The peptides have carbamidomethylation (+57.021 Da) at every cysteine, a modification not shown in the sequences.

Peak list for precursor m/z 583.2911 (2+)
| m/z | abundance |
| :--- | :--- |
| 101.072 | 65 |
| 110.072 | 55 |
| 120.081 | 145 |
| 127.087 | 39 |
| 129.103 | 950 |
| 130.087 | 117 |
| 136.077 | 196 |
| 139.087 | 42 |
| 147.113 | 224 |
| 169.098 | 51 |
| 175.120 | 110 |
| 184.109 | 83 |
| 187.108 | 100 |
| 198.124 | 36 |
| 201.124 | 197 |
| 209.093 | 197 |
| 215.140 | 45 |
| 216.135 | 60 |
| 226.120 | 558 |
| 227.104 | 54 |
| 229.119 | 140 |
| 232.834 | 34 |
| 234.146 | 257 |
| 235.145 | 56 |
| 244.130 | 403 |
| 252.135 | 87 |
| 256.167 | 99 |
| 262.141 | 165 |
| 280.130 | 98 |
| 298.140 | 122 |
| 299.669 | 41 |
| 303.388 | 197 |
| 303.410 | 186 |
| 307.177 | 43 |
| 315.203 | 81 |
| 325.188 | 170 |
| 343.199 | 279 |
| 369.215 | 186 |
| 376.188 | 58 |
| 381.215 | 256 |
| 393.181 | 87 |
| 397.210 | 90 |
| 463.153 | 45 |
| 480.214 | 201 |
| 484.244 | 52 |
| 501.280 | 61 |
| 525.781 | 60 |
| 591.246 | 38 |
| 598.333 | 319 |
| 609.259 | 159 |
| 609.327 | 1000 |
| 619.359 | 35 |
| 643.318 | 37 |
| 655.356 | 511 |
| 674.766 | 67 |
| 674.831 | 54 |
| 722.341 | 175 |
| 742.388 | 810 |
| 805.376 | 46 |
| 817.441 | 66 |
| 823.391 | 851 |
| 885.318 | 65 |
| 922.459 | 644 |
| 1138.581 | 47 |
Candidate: DKVTLESMDK
Estimated probability: 90%
Mods: none
Molecular formula: C48H84N12O19S
Error: -1.7 ppm
Bond coverage: 9 of 9
From protein: Calcium uniporter protein, mitochondrial (MCU, Q8IQ70)
Precursor neutral mass: 1164.568 Da
Order not shown by the fragments: none
Fragment annotation: y1 at 147.113; y2 at 262.141; y3 at 393.181; y4 at 480.214; y5 at 609.259; y6 at 722.341; y7 at 823.391; y8 at 922.459; y9 2+ at 525.781; b2 at 244.130; b3 at 343.199; y1-H2O at 129.103; y1-NH3 at 130.087; y5-H2O at 591.246; y7-H2O at 805.376; b2-H2O at 226.120; b2-NH3 at 227.104; b3-H2O at 325.188; a2 at 216.135; a3 at 315.203; internal ESMD at 463.153

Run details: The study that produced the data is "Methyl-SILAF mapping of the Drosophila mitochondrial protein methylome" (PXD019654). Derived from Drosophila melanogaster. For digestion, trypsin was used. These are HCD spectra.